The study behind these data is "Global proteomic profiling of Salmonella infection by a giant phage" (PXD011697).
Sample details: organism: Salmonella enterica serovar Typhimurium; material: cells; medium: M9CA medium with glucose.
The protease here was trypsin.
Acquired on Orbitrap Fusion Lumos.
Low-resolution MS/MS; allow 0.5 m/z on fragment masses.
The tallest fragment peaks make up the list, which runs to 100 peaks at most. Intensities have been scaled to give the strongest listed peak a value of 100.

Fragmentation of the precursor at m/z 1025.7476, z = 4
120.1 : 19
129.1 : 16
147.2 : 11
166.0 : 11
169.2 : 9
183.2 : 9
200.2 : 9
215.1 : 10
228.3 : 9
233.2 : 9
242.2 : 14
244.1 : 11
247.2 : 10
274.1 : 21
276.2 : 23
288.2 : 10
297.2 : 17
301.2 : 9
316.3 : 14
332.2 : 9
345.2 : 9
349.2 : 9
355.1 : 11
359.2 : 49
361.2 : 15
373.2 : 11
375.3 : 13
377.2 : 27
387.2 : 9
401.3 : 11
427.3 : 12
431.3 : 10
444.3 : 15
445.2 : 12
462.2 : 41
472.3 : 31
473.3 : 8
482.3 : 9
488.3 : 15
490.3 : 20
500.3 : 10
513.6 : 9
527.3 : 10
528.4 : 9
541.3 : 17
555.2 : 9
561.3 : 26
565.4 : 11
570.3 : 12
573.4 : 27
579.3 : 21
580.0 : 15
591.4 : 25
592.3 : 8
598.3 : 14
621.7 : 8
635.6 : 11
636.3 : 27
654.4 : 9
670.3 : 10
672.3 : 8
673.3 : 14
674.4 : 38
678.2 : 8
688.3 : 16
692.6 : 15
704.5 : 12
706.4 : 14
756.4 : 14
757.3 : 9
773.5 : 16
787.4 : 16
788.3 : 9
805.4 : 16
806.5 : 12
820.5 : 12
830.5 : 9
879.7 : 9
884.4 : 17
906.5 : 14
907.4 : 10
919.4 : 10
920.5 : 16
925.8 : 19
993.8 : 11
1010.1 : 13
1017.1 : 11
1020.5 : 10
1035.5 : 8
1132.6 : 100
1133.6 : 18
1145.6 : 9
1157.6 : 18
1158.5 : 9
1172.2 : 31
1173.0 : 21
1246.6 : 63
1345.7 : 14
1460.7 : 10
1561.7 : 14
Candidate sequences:
1) TGDVDGKPAAGGMLLQVM(+15.99)PAQNAQAEDFDHLAMLTETIK (prob. 85%)
2) TGDVDGKPAAGGMLLQVMPAQNAQAEDFDHLAM(+15.99)LTETIK (prob. 10%)
PTMs: oxidation on M18; Formula: C175H283N47O60S3; Theoretical neutral mass: 4098.9701 Da; Precursor error: -2.1 ppm; Explained intensity: 27%; Backbone bonds with an ion: 14 of 38; Residues whose order the peaks leave open: T1-D3, G6-K7, P8-M13, V17-M18, P19-L31, A32-M33, T37-I38
Annotated peaks (best match): imm F at 120.1 | y1-H2O at 129.1 | y1 at 147.2 | y2-H2O at 242.2 | b3 at 274.1 | b4-H2O at 355.1 | y3 at 361.2 | b4 at 373.2 | y4-H2O at 472.3 | y4-H2O M+1 at 473.3 | b5 at 488.3 | y4 at 490.3 | b6-H2O at 527.3 | y5-H2O at 573.4 | b13^2 or y10^2 at 579.3 | y5 at 591.4 | y5 M+1 at 592.3 | b7 at 673.3 | b15^2 at 692.6 | y6 at 704.5 | b16^2 at 756.4 | b18^2 at 879.7 | y8 at 906.5 | y8 M+1 at 907.4 | b13 at 1157.6 | b13 M+1 at 1158.5 | y21^2 at 1172.2